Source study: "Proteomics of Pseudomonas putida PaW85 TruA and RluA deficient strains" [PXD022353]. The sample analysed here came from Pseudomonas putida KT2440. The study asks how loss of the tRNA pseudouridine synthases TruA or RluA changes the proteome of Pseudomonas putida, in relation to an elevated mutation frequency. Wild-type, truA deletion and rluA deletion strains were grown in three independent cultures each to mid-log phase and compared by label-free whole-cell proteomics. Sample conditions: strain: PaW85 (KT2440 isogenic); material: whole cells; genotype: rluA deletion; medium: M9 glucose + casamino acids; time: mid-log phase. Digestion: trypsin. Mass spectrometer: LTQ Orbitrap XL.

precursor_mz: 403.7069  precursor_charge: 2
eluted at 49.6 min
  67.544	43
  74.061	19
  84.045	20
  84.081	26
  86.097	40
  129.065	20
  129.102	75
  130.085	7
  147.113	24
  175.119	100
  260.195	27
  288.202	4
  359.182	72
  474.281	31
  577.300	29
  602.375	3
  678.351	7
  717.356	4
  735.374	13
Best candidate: AGTGMELK [0.99]
Precursor error: -1.4 ppm; Bonds covered: 5 of 7; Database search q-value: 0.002; Source protein: Methionine aminopeptidase (map, Q88MI1); Position in protein: 188-195; Taxon: Pseudomonas putida
Fragment annotation: 129.10 = y1-H2O; 359.18 = y7-H2O^2; 86.10 = imm. L/I; 577.30 = y5; 260.20 = y2; 84.08 = imm. K-NH3; 147.11 = y1; 84.05 = imm. E-H2O; 129.07 = b2; 74.06 = imm. T; 735.37 = y7; 678.35 = y6; 130.09 = y1-NH3; 717.36 = y7-H2O